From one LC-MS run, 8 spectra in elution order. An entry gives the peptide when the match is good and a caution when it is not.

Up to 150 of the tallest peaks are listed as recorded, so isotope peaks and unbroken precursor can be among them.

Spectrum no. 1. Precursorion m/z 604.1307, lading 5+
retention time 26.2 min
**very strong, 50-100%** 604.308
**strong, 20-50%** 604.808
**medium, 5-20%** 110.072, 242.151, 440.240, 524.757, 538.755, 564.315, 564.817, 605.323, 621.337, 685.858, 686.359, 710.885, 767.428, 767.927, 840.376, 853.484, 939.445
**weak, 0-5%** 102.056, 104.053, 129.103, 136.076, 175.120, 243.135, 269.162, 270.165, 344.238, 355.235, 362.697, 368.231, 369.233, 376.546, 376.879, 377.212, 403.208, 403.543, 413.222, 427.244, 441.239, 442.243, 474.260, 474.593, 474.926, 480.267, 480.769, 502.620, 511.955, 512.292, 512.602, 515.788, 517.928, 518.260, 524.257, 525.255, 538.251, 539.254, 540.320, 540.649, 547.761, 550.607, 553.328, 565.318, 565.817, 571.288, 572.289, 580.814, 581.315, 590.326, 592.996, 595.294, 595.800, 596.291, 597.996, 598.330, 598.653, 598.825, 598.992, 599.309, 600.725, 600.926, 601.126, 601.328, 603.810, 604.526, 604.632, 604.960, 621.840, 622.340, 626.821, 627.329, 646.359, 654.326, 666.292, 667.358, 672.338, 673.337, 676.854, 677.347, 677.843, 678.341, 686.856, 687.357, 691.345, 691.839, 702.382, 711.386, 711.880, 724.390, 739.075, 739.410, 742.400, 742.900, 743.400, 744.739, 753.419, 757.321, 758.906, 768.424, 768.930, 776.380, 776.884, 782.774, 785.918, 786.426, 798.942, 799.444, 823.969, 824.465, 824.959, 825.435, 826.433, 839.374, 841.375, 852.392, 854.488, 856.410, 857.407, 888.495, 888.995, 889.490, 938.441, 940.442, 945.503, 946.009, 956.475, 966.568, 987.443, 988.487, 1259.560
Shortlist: no confident match

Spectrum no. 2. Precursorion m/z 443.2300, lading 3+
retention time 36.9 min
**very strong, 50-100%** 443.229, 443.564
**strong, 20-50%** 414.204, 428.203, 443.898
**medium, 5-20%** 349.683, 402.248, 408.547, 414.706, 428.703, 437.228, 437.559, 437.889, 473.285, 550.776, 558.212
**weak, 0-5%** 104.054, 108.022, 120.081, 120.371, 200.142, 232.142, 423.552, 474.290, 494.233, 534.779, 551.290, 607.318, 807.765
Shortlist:
* NLLLAYEAGLGR with a calcium ion in place of two protons (+37.947 Da); the site is not settled (confidence 90%)
Peaks accounted for: a2 (200.14); y2 (232.14); y4 (402.25); precursor-H2O 3+ (437.23); precursor-NH3 3+ (437.56); precursor-NH3 3+ M+1 (437.89); precursor 3+ (443.23); precursor 3+ M+1 (443.56); precursor 3+ M+2 (443.90); y5 (473.29); y5 M+1 (474.29); y9 2+ (494.23); y10 2+ (550.78); y11 2+ (607.32)

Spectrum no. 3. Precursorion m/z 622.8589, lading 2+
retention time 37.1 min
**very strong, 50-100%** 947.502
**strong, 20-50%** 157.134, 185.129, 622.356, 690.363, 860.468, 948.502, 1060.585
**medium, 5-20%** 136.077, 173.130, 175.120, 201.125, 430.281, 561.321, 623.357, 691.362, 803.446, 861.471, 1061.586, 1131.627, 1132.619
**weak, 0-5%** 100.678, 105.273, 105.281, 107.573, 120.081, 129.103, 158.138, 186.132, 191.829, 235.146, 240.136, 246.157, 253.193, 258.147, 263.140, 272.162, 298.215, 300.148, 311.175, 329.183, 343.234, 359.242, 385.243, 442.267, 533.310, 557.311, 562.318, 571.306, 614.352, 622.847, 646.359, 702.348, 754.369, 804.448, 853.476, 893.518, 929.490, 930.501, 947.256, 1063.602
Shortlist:
* IAISGLEMALAR (confidence 99%)
Formula: C54H97N15O16S | Protein match: Aspartate aminotransferase (SAMN02745219_03141, A0A1M6LFM0)
Peaks accounted for: a2 (157.13); a2 M+1 (158.14); int. IS-CO (173.13); y1 (175.12); b2 (185.13); b2 M+1 (186.13); int. IS (201.13); int. ISG-H2O (240.14); y2 (246.16); int. ISG (258.15); int. AIS (272.16); b3 (298.22); int. AISG (329.18); y3 (359.24); b4 (385.24); y4 (430.28); b5 (442.27); y11-H2O 2+ (557.31); y5 (561.32); precursor-NH3 2+ (614.35); y6 (690.36); y6 M+1 (691.36); y7 (803.45); y7 M+1 (804.45); y8 (860.47); y8 M+1 (861.47); y9-H2O (929.49); y9 (947.50); y9 M+1 (948.50); y10 (1060.59); y10 M+1 (1061.59); y11 (1131.63)

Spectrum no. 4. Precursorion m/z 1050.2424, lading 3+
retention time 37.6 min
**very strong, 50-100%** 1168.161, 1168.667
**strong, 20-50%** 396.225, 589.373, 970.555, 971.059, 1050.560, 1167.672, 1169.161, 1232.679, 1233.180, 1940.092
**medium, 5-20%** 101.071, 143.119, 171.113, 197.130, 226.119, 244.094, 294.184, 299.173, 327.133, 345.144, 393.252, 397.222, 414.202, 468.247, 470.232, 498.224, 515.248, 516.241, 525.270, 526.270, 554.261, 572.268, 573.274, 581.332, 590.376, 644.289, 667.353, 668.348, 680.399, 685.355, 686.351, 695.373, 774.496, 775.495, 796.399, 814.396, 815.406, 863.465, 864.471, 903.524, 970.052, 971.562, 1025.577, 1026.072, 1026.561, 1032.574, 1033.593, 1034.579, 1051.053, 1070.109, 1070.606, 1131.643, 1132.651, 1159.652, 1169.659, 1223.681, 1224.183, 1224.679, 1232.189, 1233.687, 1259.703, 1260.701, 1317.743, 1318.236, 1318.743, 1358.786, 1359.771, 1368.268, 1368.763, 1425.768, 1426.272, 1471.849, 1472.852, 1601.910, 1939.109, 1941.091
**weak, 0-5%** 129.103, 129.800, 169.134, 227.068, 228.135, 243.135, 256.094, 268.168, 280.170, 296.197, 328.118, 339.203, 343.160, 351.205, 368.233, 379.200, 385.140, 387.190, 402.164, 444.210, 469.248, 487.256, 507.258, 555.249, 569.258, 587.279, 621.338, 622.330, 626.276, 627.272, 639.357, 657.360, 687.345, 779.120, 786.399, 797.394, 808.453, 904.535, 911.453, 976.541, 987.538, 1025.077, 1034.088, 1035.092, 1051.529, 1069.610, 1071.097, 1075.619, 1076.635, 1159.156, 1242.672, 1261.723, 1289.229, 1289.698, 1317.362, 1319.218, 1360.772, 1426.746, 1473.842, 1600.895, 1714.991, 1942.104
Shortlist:
* AVQDTGIEPVAQPQ(deam)LELVQVEEGKPVVFK (confidence 25%)
* AVQDTGIEPVAQPQLELVQ(deam)VEEGKPVVFK (confidence 15%)
* AVQDTGIEPVAQ(deam)PQLELVQVEEGKPVVFK (confidence 5%)
Peaks accounted for for the first candidate: Imm-Q (101.07); y1-H2O (129.10); a2 (143.12); b2 (171.11); y3 2+ (197.13); int. QP (226.12); int. VQ (228.14); int. IE (243.14); int. QD (244.09); int. PVA (268.17); y2 (294.18); int. PVV (296.20); b3 (299.17); int. QDT-H2O (327.13); int. QDT (345.14); int. DTGI (387.19); y3 (393.25); int. PVAQ (396.23); int. QDTG (402.16); b4 (414.20); int. VQDT (444.21); int. QPQ(deam)L (468.25); int. QPQ(deam)L M+1 (469.25); a5 (487.26); b5-NH3 (498.22); b5 (515.25); b6-H2O (554.26); b6-NH3 (555.25); b6 (572.27); b6 M+1 (573.27); y5 (589.37); y5 M+1 (590.38); a7 (657.36); b7-H2O (667.35); b7 (685.36); y7 (774.50); y7 M+1 (775.50); a8 (786.40); b8-H2O (796.40); b8 (814.40); b8 M+1 (815.41); y8 (903.52); y8 M+1 (904.54); b9 (911.45); y17 2+ (970.56); y17 2+ M+1 (971.06); y17 2+ M+2 (971.56); y18-H2O 2+ (1025.58); y18-H2O 2+ M+1 (1026.07); y28 3+ (1026.56); y9 (1032.57); y18 2+ (1034.58); y19 2+ (1070.11); y19 2+ M+1 (1070.61); y10 (1131.64); y10 M+1 (1132.65); y21-H2O 2+ (1159.16); y21-NH3 2+ (1159.65); y21 2+ (1168.16); y21 2+ M+1 (1168.67); y21 2+ M+2 (1169.16); y21 2+ M+3 (1169.66); y22-H2O 2+ (1223.68); y22-H2O 2+ M+1 (1224.18); y22-H2O 2+ M+2 (1224.68); y22 2+ (1232.68); y22 2+ M+1 (1233.18); y22 2+ M+2 (1233.69); y11-NH3 (1242.67); y11 (1259.70); y11 M+1 (1260.70); y23 2+ (1289.23); y24 2+ (1317.74); y24 2+ M+1 (1318.24); y24 2+ M+2 (1318.74); y12 (1358.79); y25 2+ (1368.27); y25 2+ M+1 (1368.76); y26 2+ (1425.77); y26 2+ M+1 (1426.27); y13 (1471.85); y13 M+1 (1472.85); y14 (1600.90); y17 (1940.09); y17 M+1 (1941.09); y17 M+2 (1942.10)

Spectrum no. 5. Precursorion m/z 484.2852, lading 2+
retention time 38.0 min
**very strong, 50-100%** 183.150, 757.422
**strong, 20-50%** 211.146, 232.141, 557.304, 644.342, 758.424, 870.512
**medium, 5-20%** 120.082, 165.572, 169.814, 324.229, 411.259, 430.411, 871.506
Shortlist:
* PILSPIDGR (confidence 99%)
Formula: C43H74N12O13 | Protein match: Isoleucine--tRNA ligase (ileS, A0A1M6CHS0)
Peaks accounted for: a2 (183.15); b2 (211.15); y2 (232.14); b3 (324.23); b4 (411.26); y5 (557.30); y6 (644.34); y7 (757.42); y7 M+1 (758.42); y8 (870.51)

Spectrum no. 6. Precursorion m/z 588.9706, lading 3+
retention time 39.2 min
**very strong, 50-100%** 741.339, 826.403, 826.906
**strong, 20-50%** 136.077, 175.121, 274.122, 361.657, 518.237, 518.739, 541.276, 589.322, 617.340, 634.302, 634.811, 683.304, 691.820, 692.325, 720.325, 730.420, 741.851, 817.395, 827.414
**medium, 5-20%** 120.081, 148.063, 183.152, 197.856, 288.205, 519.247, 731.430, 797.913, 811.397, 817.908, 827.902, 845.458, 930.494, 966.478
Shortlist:
* LGLVDADVVDLSNLQR, carrying a potassium ion in place of a proton (+37.956 Da) at an undetermined site (confidence 90%)
Peaks accounted for: y1 (175.12); y5 (617.34); y11 2+ (634.30); y12-NH3 2+ (683.30); y12 2+ (691.82); y12 2+ M+1 (692.33); y6 (730.42); y6 M+1 (731.43); y13 2+ (741.34); y15-H2O 2+ (817.40); y15-NH3 2+ (817.91); y15 2+ (826.40); y15 2+ M+1 (826.91); y15 2+ M+2 (827.41); y7 (845.46)

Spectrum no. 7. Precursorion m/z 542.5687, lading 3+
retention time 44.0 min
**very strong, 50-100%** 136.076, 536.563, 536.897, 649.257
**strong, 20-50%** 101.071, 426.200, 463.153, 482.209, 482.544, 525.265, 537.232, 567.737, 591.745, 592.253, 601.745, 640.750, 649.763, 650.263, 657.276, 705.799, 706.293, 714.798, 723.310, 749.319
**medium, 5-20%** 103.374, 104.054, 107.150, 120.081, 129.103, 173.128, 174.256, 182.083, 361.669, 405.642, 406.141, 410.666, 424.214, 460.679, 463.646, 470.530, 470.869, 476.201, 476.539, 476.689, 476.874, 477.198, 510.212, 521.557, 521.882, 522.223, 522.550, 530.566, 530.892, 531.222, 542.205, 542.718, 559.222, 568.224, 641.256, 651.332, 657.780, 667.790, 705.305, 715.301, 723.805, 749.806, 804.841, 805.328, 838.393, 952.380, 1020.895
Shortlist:
* QSIDVMDDFLKNY with a calcium ion in place of two protons (+37.947 Da); the site is not settled (confidence 90%)
Protein match: Uncharacterized protein (SAMN02745219_03056, A0A1M6L4V5)
Peaks accounted for: a1 (101.07); Imm-M (104.05); Imm-F (120.08); Imm-Y (136.08); y1 (182.08); y3 (424.21); b4-H2O (426.20); y11 3+ (470.87); y7 2+ (476.69); b5-H2O (525.27); precursor-H2O 3+ (536.56); precursor-H2O 3+ M+1 (536.90); precursor-H2O 3+ M+2 (537.23); y9 2+ (591.75); y9 2+ M+1 (592.25); y10-NH3 2+ (640.75); y10-NH3 2+ M+1 (641.26); y10 2+ (649.26); y10 2+ M+1 (649.76); y10 2+ M+2 (650.26); b11-NH3 2+ (657.28); b11-NH3 2+ M+1 (657.78); y11 2+ (705.80); y12 2+ (749.32); y7 (952.38)

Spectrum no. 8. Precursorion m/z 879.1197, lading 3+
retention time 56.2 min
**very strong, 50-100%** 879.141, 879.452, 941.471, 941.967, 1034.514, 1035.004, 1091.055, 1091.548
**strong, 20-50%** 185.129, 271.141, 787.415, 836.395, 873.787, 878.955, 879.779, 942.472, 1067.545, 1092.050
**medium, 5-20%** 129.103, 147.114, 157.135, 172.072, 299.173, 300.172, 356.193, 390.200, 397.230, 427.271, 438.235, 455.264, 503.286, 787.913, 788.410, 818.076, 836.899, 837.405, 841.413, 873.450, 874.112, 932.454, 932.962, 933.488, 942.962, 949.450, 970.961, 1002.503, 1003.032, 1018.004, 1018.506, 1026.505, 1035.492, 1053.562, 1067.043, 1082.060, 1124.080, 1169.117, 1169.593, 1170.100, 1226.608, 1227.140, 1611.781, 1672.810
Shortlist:
* LANGVLWPIPIVFDISTEEINEK and a calcium ion in place of two protons (+37.947 Da), position not fixed by the fragments (confidence 90%)
Protein match: sulfate adenylyltransferase (SAMN02745219_03055, A0A1M6L4S9)
Peaks accounted for: y1-H2O (129.10); y1 (147.11); a2 (157.14); int. NG (172.07); b2 (185.13); int. NGV (271.14); b3 (299.17); int. LW (300.17); b4 (356.19); y3 (390.20); a5 (427.27); b5-NH3 (438.24); b5 (455.26); y4 (503.29); y14 2+ (836.40); y14 2+ M+1 (836.90); y14 2+ M+2 (837.41); precursor-NH3 3+ (873.45); precursor-NH3 3+ M+1 (873.79); y16-H2O 2+ (932.45); y16-H2O 2+ M+1 (932.96); y16 2+ (941.47); y16 2+ M+1 (941.97); y16 2+ M+2 (942.47); y8 (949.45); y17 2+ (1034.51); y18-H2O 2+ (1082.06); y18 2+ (1091.06); y18 2+ M+1 (1091.55); y18 2+ M+2 (1092.05)

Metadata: Sampled organism(s): Desulfofundulus sp. TPOSR. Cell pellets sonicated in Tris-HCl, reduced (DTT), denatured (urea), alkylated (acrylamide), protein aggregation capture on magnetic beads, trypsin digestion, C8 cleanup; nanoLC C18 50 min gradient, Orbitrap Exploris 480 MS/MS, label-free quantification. Conditions of this sample: strain: TPOSR (DSM 110707); genome: GCF_011393055.1; material: cells; treatment: lactate (20 mM) as electron donor; time: mid-exponential phase. The protein sample was treated with trypsin for digestion. Instrument used: Orbitrap Exploris 480. Fragmentation used: HCD.